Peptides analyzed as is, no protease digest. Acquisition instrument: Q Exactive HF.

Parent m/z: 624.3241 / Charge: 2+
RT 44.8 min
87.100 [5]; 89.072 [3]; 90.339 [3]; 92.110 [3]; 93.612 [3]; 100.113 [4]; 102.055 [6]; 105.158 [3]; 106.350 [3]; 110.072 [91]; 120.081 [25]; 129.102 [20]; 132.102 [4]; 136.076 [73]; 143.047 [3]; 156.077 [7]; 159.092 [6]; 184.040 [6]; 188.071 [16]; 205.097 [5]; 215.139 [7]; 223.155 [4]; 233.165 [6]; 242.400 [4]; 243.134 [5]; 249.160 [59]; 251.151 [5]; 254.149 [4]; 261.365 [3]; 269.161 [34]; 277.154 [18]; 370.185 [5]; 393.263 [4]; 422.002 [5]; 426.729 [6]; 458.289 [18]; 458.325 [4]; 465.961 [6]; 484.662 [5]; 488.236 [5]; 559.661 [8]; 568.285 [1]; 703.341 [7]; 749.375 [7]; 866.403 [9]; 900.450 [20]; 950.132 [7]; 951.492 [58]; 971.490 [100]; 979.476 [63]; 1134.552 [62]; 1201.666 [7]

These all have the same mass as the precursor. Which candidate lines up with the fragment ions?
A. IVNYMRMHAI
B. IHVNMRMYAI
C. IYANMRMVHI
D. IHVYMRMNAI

C.

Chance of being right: 99%
What each peak is:
- 132.102: y1
- 269.161: y2
- 900.450: y7
- 971.490: y8
- 1134.552: y9
- 277.154: b2
- 749.375: b6
- 979.476: b8
- 251.151: y2-H2O
- 249.160: a2
- 951.492: a8
- 110.072: imm. H
- 136.076: imm. Y